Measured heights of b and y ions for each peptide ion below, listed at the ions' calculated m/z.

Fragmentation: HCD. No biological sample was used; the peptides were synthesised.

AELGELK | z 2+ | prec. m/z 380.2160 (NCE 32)
147.113 46 y1
201.087 77 b2
260.197 89 y2
280.176 2 y5++
389.239 8 y3
446.261 77 y4
559.345 100 y5
688.388 16 y6

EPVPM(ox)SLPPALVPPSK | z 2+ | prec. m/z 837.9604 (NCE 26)
227.103 2 b2
326.171 3 b3
331.198 3 y3
428.250 92 y4
527.319 4 y5
675.378 100 y13++
724.913 8 y14++
770.375 7 b7
773.439 1 y15++
808.493 3 y8
905.545 77 y9
1018.630 6 y10
1105.662 10 y11
1148.602 2 b11
1247.670 9 b12
1252.697 2 y12
1349.750 10 y13

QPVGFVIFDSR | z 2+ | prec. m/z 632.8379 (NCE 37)
175.119 8 y1
226.119 2 b2
262.151 100 y2
325.187 2 b3
377.178 5 y3
524.246 14 y4
637.330 29 y5
736.399 30 y6
883.467 8 y7
940.489 25 y8
1039.557 21 y9
1136.610 1 y10

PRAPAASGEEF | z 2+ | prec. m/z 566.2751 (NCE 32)
166.086 43 y1
254.161 8 b2
295.129 7 y2
325.198 5 b3
354.693 7 b8++
419.214 17 b9++
483.736 13 b10++
493.288 16 b5
564.325 32 b6
651.357 23 b7
708.379 38 b8
837.421 100 b9
966.464 35 b10

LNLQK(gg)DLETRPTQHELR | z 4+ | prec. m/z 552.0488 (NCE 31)
175.119 11 y1
228.134 89 b2
277.656 12 y4++
288.203 29 y2
341.218 16 b3
379.876 13 y9+++
413.725 3 b6++
417.246 14 y3
422.890 3 y10+++
440.735 4 y7++
460.585 25 y11+++
469.277 5 b4
470.267 1 b7++
498.927 7 y12+++
508.611 1 b12+++
518.786 5 y8++
554.305 18 y4
569.310 91 y9++
579.639 36 y13+++
596.983 1 b14+++
622.326 33 y14+++
633.831 100 y10++
660.020 74 y15+++
663.362 9 b10++
677.692 2 b16+++
682.363 5 y5
690.373 54 y11++
698.035 27 y16+++
747.887 74 y12++
762.412 3 b12++
826.442 8 b6
868.956 47 y13++
880.464 7 y7
932.985 17 y14++
989.527 2 y15++

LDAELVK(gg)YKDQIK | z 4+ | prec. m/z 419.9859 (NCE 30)
147.113 36 y1
229.118 36 b2
260.197 11 y2
300.155 26 b3
388.255 12 y3
397.724 13 y6++
429.198 34 b4
503.282 24 y4
518.793 100 y7++
568.327 72 y8++
624.869 53 y9++
631.377 24 y5
689.390 28 y10++
724.909 3 y11++
794.441 45 y6
1036.579 17 y7
1046.552 2 b8
1135.647 4 y8

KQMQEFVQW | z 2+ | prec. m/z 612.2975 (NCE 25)
205.097 61 y1
257.161 3 b2
323.155 3 b5++
333.156 38 y2
388.201 4 b3
396.689 11 b6++
432.224 8 y3
446.223 9 b7++
510.253 3 b8++
516.260 6 b4
579.293 3 y4
645.302 25 b5
708.335 2 y5
792.371 55 b6
836.394 2 y6
891.439 100 b7
967.434 2 y7
1019.498 92 b8

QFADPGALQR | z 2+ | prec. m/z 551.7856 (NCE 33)
175.119 7 y1
276.134 3 b2
303.178 3 y2
321.190 16 y6++
347.171 2 b3
416.262 4 y3
487.299 3 y4
544.320 10 y5
641.373 100 y6
756.400 8 y7
827.437 12 y8
974.505 3 y9

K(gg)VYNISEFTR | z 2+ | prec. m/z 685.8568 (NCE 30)
175.119 3 y1
276.167 2 y2
342.214 15 b2
423.235 6 y3
505.277 9 b3
552.278 4 y4
619.320 2 b4
639.310 30 y5
732.404 6 b5
752.394 14 y6
866.437 25 y7
1029.500 100 y8
1128.568 14 y9